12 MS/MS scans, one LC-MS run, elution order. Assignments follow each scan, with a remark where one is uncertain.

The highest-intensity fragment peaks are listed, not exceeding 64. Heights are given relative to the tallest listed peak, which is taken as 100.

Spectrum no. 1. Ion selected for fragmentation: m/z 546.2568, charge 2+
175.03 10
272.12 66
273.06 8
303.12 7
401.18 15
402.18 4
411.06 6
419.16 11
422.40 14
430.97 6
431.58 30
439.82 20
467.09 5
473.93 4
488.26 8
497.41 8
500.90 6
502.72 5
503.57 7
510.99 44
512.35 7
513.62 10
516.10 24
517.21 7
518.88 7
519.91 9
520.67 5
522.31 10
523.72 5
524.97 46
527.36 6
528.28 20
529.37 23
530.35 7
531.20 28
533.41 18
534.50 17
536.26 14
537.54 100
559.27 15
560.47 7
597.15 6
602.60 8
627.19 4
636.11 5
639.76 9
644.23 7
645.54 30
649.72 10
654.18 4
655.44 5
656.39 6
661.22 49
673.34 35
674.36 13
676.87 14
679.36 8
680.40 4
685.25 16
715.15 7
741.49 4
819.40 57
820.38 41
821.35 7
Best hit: C(+39.99)KFNQQQR, likely
Marked peaks:
175.03 10 y1
272.12 66 b2
273.06 8 unknown
303.12 7 y2
401.18 15 b3-H2O
402.18 4 unknown
411.06 6 unknown
419.16 11 b3
422.40 14 unknown
430.97 6 unknown
431.58 30 unknown
439.82 20 unknown
467.09 5 unknown
473.93 4 unknown
488.26 8 unknown
497.41 8 unknown
500.90 6 unknown
502.72 5 unknown
503.57 7 unknown
510.99 44 unknown
512.35 7 unknown
513.62 10 unknown
516.10 24 b4-NH3
517.21 7 b4-NH3 M+1
518.88 7 unknown
519.91 9 unknown
520.67 5 unknown
522.31 10 unknown
523.72 5 unknown
524.97 46 unknown
527.36 6 unknown
528.28 20 unknown
529.37 23 unknown
530.35 7 unknown
531.20 28 unknown
533.41 18 unknown
534.50 17 unknown
536.26 14 unknown
537.54 100 p-H2O++
559.27 15 y4
560.47 7 unknown
597.15 6 unknown
602.60 8 unknown
627.19 4 unknown
636.11 5 unknown
639.76 9 unknown
644.23 7 b5-NH3
645.54 30 unknown
649.72 10 unknown
654.18 4 unknown
655.44 5 unknown
656.39 6 y5-NH3
661.22 49 b5
673.34 35 y5
674.36 13 y5 M+1
676.87 14 unknown
679.36 8 unknown
680.40 4 unknown
685.25 16 unknown
715.15 7 unknown
741.49 4 unknown
819.40 57 unknown
820.38 41 y6
821.35 7 y6 M+1

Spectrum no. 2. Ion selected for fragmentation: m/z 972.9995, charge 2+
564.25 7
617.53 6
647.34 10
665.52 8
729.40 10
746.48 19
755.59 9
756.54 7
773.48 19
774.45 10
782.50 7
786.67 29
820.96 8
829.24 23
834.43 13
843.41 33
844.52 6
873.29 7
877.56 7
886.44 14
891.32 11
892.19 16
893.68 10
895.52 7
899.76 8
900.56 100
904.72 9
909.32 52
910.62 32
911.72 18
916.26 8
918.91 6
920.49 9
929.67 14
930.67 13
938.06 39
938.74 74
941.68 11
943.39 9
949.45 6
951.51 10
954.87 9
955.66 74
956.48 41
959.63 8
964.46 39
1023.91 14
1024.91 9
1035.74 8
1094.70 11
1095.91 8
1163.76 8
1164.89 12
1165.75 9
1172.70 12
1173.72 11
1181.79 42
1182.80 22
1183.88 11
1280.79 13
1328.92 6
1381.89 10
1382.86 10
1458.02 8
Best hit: (+57.02)-GSSFQTVSALHRENLNK, possible
Marked peaks:
564.25 7 b5
617.53 6 y5
647.34 10 b6-H2O
665.52 8 b6
729.40 10 unknown
746.48 19 b7-H2O
755.59 9 y13++ or y6-H2O
756.54 7 unknown
773.48 19 y6
774.45 10 y6 M+1
782.50 7 unknown
786.67 29 b14++
820.96 8 unknown
829.24 23 y14++
834.43 13 b8-NH3
843.41 33 unknown
844.52 6 unknown
873.29 7 unknown
877.56 7 unknown
886.44 14 unknown
891.32 11 unknown
892.19 16 unknown
893.68 10 unknown
895.52 7 unknown
899.76 8 unknown
900.56 100 unknown
904.72 9 unknown
909.32 52 unknown
910.62 32 y7
911.72 18 y7 M+1
916.26 8 y16++
918.91 6 unknown
920.49 9 unknown
929.67 14 unknown
930.67 13 unknown
938.06 39 unknown
938.74 74 unknown
941.68 11 unknown
943.39 9 unknown
949.45 6 unknown
951.51 10 unknown
954.87 9 unknown
955.66 74 unknown
956.48 41 unknown
959.63 8 unknown
964.46 39 p-H2O++
1023.91 14 unknown
1024.91 9 unknown
1035.74 8 b10
1094.70 11 y9
1095.91 8 unknown
1163.76 8 y10-H2O
1164.89 12 unknown
1165.75 9 unknown
1172.70 12 b11
1173.72 11 unknown
1181.79 42 y10
1182.80 22 y10 M+1
1183.88 11 unknown
1280.79 13 y11
1328.92 6 b12
1381.89 10 y12
1382.86 10 y12 M+1
1458.02 8 unknown

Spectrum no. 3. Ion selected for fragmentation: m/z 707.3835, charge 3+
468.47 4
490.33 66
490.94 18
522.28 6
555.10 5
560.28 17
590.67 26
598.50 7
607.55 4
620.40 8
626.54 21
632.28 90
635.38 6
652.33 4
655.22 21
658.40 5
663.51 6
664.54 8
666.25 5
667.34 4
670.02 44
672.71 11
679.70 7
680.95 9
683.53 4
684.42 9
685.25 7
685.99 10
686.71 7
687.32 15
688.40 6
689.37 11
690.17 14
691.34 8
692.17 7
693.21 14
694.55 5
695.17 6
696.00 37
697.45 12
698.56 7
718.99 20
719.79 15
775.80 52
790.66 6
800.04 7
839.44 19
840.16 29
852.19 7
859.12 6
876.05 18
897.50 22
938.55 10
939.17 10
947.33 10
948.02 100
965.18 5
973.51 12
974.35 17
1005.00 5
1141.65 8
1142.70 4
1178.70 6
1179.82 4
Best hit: LGPVSVEGTTAPVEK(+57.02)TPQPR, unlikely; or LGPVSVEGTTAPVE(+57.02)KTPQPR, unlikely
The fragments leave the site open.
Marked peaks (first sequence):
468.47 4 unknown
490.33 66 unknown
490.94 18 unknown
522.28 6 unknown
555.10 5 unknown
560.28 17 unknown
590.67 26 y10++
598.50 7 y5
607.55 4 unknown
620.40 8 unknown
626.54 21 unknown
632.28 90 unknown
635.38 6 unknown
652.33 4 unknown
655.22 21 unknown
658.40 5 unknown
663.51 6 unknown
664.54 8 unknown
666.25 5 unknown
667.34 4 unknown
670.02 44 unknown
672.71 11 unknown
679.70 7 unknown
680.95 9 unknown
683.53 4 unknown
684.42 9 unknown
685.25 7 unknown
685.99 10 unknown
686.71 7 unknown
687.32 15 unknown
688.40 6 unknown
689.37 11 unknown
690.17 14 unknown
691.34 8 unknown
692.17 7 unknown
693.21 14 unknown
694.55 5 unknown
695.17 6 unknown
696.00 37 unknown
697.45 12 unknown
698.56 7 unknown
718.99 20 unknown
719.79 15 unknown
775.80 52 unknown
790.66 6 unknown
800.04 7 unknown
839.44 19 unknown
840.16 29 unknown
852.19 7 unknown
859.12 6 unknown
876.05 18 unknown
897.50 22 unknown
938.55 10 unknown
939.17 10 unknown
947.33 10 unknown
948.02 100 unknown
965.18 5 unknown
973.51 12 b19++
974.35 17 unknown
1005.00 5 unknown
1141.65 8 unknown
1142.70 4 unknown
1178.70 6 unknown
1179.82 4 unknown

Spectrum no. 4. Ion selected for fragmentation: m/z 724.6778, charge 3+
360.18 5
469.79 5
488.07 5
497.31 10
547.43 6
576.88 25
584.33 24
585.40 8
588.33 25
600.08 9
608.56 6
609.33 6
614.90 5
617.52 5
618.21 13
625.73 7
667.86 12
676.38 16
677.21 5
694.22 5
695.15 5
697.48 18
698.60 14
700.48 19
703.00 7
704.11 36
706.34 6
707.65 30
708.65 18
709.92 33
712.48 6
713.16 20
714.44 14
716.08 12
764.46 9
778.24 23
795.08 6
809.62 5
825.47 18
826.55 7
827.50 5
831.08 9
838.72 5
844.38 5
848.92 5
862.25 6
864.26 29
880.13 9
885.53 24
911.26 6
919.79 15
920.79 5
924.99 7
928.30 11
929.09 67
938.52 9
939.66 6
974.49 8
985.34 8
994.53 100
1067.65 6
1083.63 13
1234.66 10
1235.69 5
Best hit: (+57.02)-KMEGDLNEMEIQLSHANR, unlikely; or K(+57.02)MEGDLNEMEIQLSHANR, unlikely; or KM(+57.02)EGDLNEMEIQLSHANR, unlikely
The fragments leave the site open.
Marked peaks (first sequence):
360.18 5 y3
469.79 5 y8++
488.07 5 unknown
497.31 10 y4
547.43 6 unknown
576.88 25 unknown
584.33 24 y5
585.40 8 y5 M+1
588.33 25 unknown
600.08 9 y10++
608.56 6 unknown
609.33 6 unknown
614.90 5 unknown
617.52 5 unknown
618.21 13 b5
625.73 7 unknown
667.86 12 unknown
676.38 16 unknown
677.21 5 unknown
694.22 5 unknown
695.15 5 unknown
697.48 18 y6
698.60 14 unknown
700.48 19 unknown
703.00 7 unknown
704.11 36 unknown
706.34 6 unknown
707.65 30 unknown
708.65 18 unknown
709.92 33 unknown
712.48 6 unknown
713.16 20 unknown
714.44 14 b6-NH3
716.08 12 unknown
764.46 9 unknown
778.24 23 y13++
795.08 6 b13++
809.62 5 unknown
825.47 18 y7
826.55 7 y7 M+1
827.50 5 unknown
831.08 9 unknown
838.72 5 b14++
844.38 5 unknown
848.92 5 unknown
862.25 6 unknown
864.26 29 y15++
880.13 9 unknown
885.53 24 unknown
911.26 6 unknown
919.79 15 unknown
920.79 5 unknown
924.99 7 unknown
928.30 11 y16++
929.09 67 unknown
938.52 9 y8
939.66 6 y8 M+1
974.49 8 b8
985.34 8 unknown
994.53 100 unknown
1067.65 6 y9
1083.63 13 unknown
1234.66 10 b10
1235.69 5 b10 M+1

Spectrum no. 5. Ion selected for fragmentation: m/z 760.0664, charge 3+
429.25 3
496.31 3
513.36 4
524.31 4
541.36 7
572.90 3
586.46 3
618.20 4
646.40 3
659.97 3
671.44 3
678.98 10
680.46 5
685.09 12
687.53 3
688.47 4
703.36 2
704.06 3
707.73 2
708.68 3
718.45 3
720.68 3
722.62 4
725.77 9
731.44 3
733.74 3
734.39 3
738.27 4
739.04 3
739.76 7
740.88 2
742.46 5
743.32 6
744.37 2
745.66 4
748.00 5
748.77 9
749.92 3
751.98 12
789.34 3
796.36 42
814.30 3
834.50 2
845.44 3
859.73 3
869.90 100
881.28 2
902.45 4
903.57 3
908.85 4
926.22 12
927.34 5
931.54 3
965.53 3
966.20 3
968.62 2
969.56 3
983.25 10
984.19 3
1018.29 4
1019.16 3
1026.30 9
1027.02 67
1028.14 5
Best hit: LLSNLFANYAGAD(+57.02)APADKGKGK, unlikely; or LLSNLFANYAGADAPAD(+57.02)KGKGK, unlikely; or LLSNLFANYAGADAPADKGK(+57.02)GK, unlikely; or LLSNLFANYAGADAPADK(+57.02)GKGK, unlikely
The fragments leave the site open.
Marked peaks (first sequence):
429.25 3 unknown
496.31 3 unknown
513.36 4 unknown
524.31 4 unknown
541.36 7 b5
572.90 3 unknown
586.46 3 unknown
618.20 4 unknown
646.40 3 unknown
659.97 3 unknown
671.44 3 unknown
678.98 10 unknown
680.46 5 unknown
685.09 12 y20+++
687.53 3 unknown
688.47 4 b6
703.36 2 unknown
704.06 3 unknown
707.73 2 unknown
708.68 3 unknown
718.45 3 unknown
720.68 3 unknown
722.62 4 unknown
725.77 9 unknown
731.44 3 unknown
733.74 3 unknown
734.39 3 unknown
738.27 4 unknown
739.04 3 unknown
739.76 7 unknown
740.88 2 unknown
742.46 5 unknown
743.32 6 unknown
744.37 2 unknown
745.66 4 unknown
748.00 5 unknown
748.77 9 unknown
749.92 3 unknown
751.98 12 unknown
789.34 3 unknown
796.36 42 y16++
814.30 3 unknown
834.50 2 unknown
845.44 3 unknown
859.73 3 unknown
869.90 100 y17++
881.28 2 unknown
902.45 4 unknown
903.57 3 unknown
908.85 4 unknown
926.22 12 y18++
927.34 5 unknown
931.54 3 unknown
965.53 3 unknown
966.20 3 unknown
968.62 2 unknown
969.56 3 unknown
983.25 10 y19++
984.19 3 unknown
1018.29 4 unknown
1019.16 3 unknown
1026.30 9 y20++ or y10-NH3
1027.02 67 unknown
1028.14 5 unknown

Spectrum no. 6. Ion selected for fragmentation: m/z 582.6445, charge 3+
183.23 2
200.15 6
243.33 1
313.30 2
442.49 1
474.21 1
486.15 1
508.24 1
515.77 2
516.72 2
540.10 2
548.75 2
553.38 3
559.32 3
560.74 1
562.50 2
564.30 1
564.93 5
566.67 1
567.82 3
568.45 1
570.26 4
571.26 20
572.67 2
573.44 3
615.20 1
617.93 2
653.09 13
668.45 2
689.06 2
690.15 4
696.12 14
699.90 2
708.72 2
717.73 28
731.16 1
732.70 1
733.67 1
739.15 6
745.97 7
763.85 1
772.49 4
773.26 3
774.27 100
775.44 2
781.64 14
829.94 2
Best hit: AQLEFNQIKAEIE(+57.02)R, unlikely; or AQLEFNQIK(+57.02)AEIER, unlikely
The fragments leave the site open.
Marked peaks (first sequence):
183.23 2 unknown
200.15 6 b2
243.33 1 unknown
313.30 2 unknown
442.49 1 unknown
474.21 1 unknown
486.15 1 unknown
508.24 1 unknown
515.77 2 unknown
516.72 2 unknown
540.10 2 unknown
548.75 2 unknown
553.38 3 unknown
559.32 3 unknown
560.74 1 unknown
562.50 2 unknown
564.30 1 unknown
564.93 5 unknown
566.67 1 unknown
567.82 3 unknown
568.45 1 unknown
570.26 4 y9-H2O++
571.26 20 b5-H2O
572.67 2 unknown
573.44 3 unknown
615.20 1 unknown
617.93 2 unknown
653.09 13 y10++
668.45 2 unknown
689.06 2 unknown
690.15 4 unknown
696.12 14 unknown
699.90 2 unknown
708.72 2 unknown
717.73 28 y11++
731.16 1 unknown
732.70 1 unknown
733.67 1 unknown
739.15 6 unknown
745.97 7 unknown
763.85 1 unknown
772.49 4 unknown
773.26 3 unknown
774.27 100 y12++
775.44 2 unknown
781.64 14 unknown
829.94 2 unknown

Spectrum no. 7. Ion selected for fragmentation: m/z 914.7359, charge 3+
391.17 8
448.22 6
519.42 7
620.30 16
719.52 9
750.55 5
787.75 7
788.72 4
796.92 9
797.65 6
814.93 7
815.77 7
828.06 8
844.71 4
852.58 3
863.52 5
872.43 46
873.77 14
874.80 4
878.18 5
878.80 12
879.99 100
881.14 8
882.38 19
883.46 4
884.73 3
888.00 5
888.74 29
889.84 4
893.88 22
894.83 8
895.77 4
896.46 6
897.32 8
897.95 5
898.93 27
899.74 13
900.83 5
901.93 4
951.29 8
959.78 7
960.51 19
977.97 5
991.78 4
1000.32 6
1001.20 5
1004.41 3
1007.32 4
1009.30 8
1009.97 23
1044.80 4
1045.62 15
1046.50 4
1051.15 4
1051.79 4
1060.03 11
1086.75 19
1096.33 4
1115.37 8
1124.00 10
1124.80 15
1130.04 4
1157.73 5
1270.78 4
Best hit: (+57.02)-IMFINNC(+57.02)SLTDDSEYYVTAGDEK, unlikely
Marked peaks:
391.17 8 y3
448.22 6 y4
519.42 7 unknown
620.30 16 y6
719.52 9 y7
750.55 5 unknown
787.75 7 unknown
788.72 4 unknown
796.92 9 y14++
797.65 6 unknown
814.93 7 unknown
815.77 7 unknown
828.06 8 unknown
844.71 4 unknown
852.58 3 unknown
863.52 5 unknown
872.43 46 unknown
873.77 14 unknown
874.80 4 unknown
878.18 5 unknown
878.80 12 unknown
879.99 100 unknown
881.14 8 unknown
882.38 19 y8
883.46 4 y8 M+1
884.73 3 unknown
888.00 5 unknown
888.74 29 unknown
889.84 4 unknown
893.88 22 unknown
894.83 8 unknown
895.77 4 unknown
896.46 6 unknown
897.32 8 y16++
897.95 5 unknown
898.93 27 unknown
899.74 13 unknown
900.83 5 unknown
901.93 4 unknown
951.29 8 unknown
959.78 7 unknown
960.51 19 unknown
977.97 5 unknown
991.78 4 unknown
1000.32 6 unknown
1001.20 5 unknown
1004.41 3 unknown
1007.32 4 unknown
1009.30 8 unknown
1009.97 23 unknown
1044.80 4 unknown
1045.62 15 y9
1046.50 4 y9 M+1
1051.15 4 unknown
1051.79 4 unknown
1060.03 11 unknown
1086.75 19 unknown
1096.33 4 unknown
1115.37 8 unknown
1124.00 10 unknown
1124.80 15 unknown
1130.04 4 unknown
1157.73 5 unknown
1270.78 4 unknown

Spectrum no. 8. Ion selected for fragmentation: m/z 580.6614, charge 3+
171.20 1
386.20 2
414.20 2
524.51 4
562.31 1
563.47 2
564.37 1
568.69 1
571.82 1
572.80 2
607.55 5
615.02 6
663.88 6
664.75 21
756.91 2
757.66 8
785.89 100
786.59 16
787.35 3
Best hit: GIGWIPIGSLEVEK(+43.01)AK, unlikely
Marked peaks:
171.20 1 unknown
386.20 2 a4
414.20 2 b4
524.51 4 unknown
562.31 1 unknown
563.47 2 unknown
564.37 1 unknown
568.69 1 unknown
571.82 1 unknown
572.80 2 unknown
607.55 5 y11++
615.02 6 unknown
663.88 6 y12++
664.75 21 unknown
756.91 2 unknown
757.66 8 unknown
785.89 100 y14++
786.59 16 unknown
787.35 3 unknown

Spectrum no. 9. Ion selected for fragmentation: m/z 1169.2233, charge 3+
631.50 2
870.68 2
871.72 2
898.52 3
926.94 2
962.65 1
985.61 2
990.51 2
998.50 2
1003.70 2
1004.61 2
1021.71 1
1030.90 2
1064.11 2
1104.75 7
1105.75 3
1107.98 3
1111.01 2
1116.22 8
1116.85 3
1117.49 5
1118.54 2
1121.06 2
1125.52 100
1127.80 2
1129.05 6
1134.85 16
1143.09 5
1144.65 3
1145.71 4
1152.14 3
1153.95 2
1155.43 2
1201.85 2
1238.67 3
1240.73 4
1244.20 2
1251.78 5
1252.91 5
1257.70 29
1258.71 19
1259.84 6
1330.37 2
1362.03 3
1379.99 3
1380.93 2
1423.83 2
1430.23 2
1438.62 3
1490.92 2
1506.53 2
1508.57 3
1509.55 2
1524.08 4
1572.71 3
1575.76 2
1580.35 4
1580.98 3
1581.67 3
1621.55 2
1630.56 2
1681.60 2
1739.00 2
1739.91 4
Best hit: (+43.01)-GPPGPMGPPGLAGPPGESGREGSPGAEGSPGRDGAPGAK, unlikely
Marked peaks:
631.50 2 unknown
870.68 2 unknown
871.72 2 unknown
898.52 3 unknown
926.94 2 unknown
962.65 1 unknown
985.61 2 unknown
990.51 2 unknown
998.50 2 b22++
1003.70 2 unknown
1004.61 2 unknown
1021.71 1 unknown
1030.90 2 unknown
1064.11 2 unknown
1104.75 7 unknown
1105.75 3 unknown
1107.98 3 unknown
1111.01 2 unknown
1116.22 8 unknown
1116.85 3 unknown
1117.49 5 unknown
1118.54 2 unknown
1121.06 2 unknown
1125.52 100 unknown
1127.80 2 unknown
1129.05 6 unknown
1134.85 16 unknown
1143.09 5 unknown
1144.65 3 unknown
1145.71 4 unknown
1152.14 3 unknown
1153.95 2 unknown
1155.43 2 unknown
1201.85 2 unknown
1238.67 3 b28-H2O++
1240.73 4 unknown
1244.20 2 unknown
1251.78 5 unknown
1252.91 5 unknown
1257.70 29 unknown
1258.71 19 unknown
1259.84 6 unknown
1330.37 2 unknown
1362.03 3 unknown
1379.99 3 unknown
1380.93 2 unknown
1423.83 2 unknown
1430.23 2 unknown
1438.62 3 unknown
1490.92 2 unknown
1506.53 2 unknown
1508.57 3 unknown
1509.55 2 unknown
1524.08 4 unknown
1572.71 3 unknown
1575.76 2 unknown
1580.35 4 unknown
1580.98 3 unknown
1581.67 3 unknown
1621.55 2 unknown
1630.56 2 unknown
1681.60 2 unknown
1739.00 2 unknown
1739.91 4 unknown

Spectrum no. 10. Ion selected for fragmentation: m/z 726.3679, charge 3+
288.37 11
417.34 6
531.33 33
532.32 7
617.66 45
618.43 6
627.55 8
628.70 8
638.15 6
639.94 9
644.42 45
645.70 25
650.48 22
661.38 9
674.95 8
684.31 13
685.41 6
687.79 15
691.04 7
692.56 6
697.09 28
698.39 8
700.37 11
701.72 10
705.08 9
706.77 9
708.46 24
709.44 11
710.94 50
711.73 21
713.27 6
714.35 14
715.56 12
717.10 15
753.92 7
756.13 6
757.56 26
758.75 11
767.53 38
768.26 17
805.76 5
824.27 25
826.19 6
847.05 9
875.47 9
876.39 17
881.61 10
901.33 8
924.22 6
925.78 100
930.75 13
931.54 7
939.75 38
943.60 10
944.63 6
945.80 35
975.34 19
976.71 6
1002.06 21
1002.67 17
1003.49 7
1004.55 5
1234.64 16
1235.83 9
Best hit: (+57.02)-LEQAEKGYEEWLLNEIR, possible; or LE(+57.02)QAEKGYEEWLLNEIR, unlikely
The fragments leave the site open.
Marked peaks (first sequence):
288.37 11 y2
417.34 6 y3
531.33 33 y4
532.32 7 y4 M+1
617.66 45 b10++
618.43 6 unknown
627.55 8 unknown
628.70 8 unknown
638.15 6 unknown
639.94 9 unknown
644.42 45 y5
645.70 25 unknown
650.48 22 unknown
661.38 9 unknown
674.95 8 unknown
684.31 13 unknown
685.41 6 unknown
687.79 15 unknown
691.04 7 unknown
692.56 6 unknown
697.09 28 unknown
698.39 8 unknown
700.37 11 unknown
701.72 10 unknown
705.08 9 unknown
706.77 9 unknown
708.46 24 unknown
709.44 11 unknown
710.94 50 b11++
711.73 21 unknown
713.27 6 unknown
714.35 14 unknown
715.56 12 unknown
717.10 15 unknown
753.92 7 unknown
756.13 6 unknown
757.56 26 y6
758.75 11 y6 M+1
767.53 38 b12++
768.26 17 unknown
805.76 5 unknown
824.27 25 b13++
826.19 6 unknown
847.05 9 unknown
875.47 9 y14++
876.39 17 unknown
881.61 10 unknown
901.33 8 unknown
924.22 6 unknown
925.78 100 unknown
930.75 13 y15-H2O++
931.54 7 unknown
939.75 38 y15++
943.60 10 y7
944.63 6 y7 M+1
945.80 35 b15++
975.34 19 unknown
976.71 6 b8
1002.06 21 b16++
1002.67 17 unknown
1003.49 7 unknown
1004.55 5 unknown
1234.64 16 b10
1235.83 9 b10 M+1

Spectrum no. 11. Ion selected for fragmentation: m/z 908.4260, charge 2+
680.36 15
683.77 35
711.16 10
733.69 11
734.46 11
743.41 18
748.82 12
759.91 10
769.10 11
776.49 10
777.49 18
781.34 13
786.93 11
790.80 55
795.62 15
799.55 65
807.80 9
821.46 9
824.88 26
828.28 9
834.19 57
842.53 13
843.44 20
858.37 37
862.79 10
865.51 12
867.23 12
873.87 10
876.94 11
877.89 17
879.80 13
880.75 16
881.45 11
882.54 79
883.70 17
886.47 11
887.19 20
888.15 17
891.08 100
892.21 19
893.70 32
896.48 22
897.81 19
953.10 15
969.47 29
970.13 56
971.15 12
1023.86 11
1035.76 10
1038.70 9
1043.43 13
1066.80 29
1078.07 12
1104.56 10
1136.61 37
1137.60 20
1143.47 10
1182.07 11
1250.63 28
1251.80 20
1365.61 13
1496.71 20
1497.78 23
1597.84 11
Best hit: (+57.02)-AISEELDHALNDMTSI, unlikely; or AISEELDH(+57.02)ALNDMTSI, unlikely
The fragments leave the site open.
Marked peaks (first sequence):
680.36 15 y6
683.77 35 unknown
711.16 10 unknown
733.69 11 unknown
734.46 11 unknown
743.41 18 unknown
748.82 12 unknown
759.91 10 unknown
769.10 11 unknown
776.49 10 unknown
777.49 18 unknown
781.34 13 unknown
786.93 11 unknown
790.80 55 unknown
795.62 15 unknown
799.55 65 b14++
807.80 9 unknown
821.46 9 unknown
824.88 26 unknown
828.28 9 unknown
834.19 57 unknown
842.53 13 unknown
843.44 20 unknown
858.37 37 unknown
862.79 10 unknown
865.51 12 unknown
867.23 12 unknown
873.87 10 unknown
876.94 11 unknown
877.89 17 unknown
879.80 13 unknown
880.75 16 unknown
881.45 11 unknown
882.54 79 unknown
883.70 17 unknown
886.47 11 unknown
887.19 20 unknown
888.15 17 unknown
891.08 100 unknown
892.21 19 unknown
893.70 32 unknown
896.48 22 unknown
897.81 19 unknown
953.10 15 unknown
969.47 29 unknown
970.13 56 unknown
971.15 12 unknown
1023.86 11 unknown
1035.76 10 unknown
1038.70 9 unknown
1043.43 13 unknown
1066.80 29 unknown
1078.07 12 unknown
1104.56 10 unknown
1136.61 37 b10
1137.60 20 b10 M+1
1143.47 10 unknown
1182.07 11 unknown
1250.63 28 b11
1251.80 20 b11 M+1
1365.61 13 b12
1496.71 20 b13
1497.78 23 b13 M+1
1597.84 11 b14

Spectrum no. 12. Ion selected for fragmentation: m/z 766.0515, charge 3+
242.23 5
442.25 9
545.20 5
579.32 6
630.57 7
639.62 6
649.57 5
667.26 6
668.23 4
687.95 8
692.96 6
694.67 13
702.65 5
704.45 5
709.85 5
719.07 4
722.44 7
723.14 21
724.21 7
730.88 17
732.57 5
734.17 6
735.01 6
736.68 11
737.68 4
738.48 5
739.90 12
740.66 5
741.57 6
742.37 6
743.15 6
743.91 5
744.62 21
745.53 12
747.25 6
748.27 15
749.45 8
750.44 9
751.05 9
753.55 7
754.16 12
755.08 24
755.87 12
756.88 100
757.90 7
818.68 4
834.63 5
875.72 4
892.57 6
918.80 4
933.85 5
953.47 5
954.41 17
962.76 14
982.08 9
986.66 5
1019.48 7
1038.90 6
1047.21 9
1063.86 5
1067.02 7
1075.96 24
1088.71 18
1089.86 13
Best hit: not identified

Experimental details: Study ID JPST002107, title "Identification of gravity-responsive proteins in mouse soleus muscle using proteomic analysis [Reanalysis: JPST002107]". This one is from Mus musculus. The digestion used trypsin. Instrument for these spectra: LTQ Orbitrap Elite. Fragment tolerance: 0.5 m/z.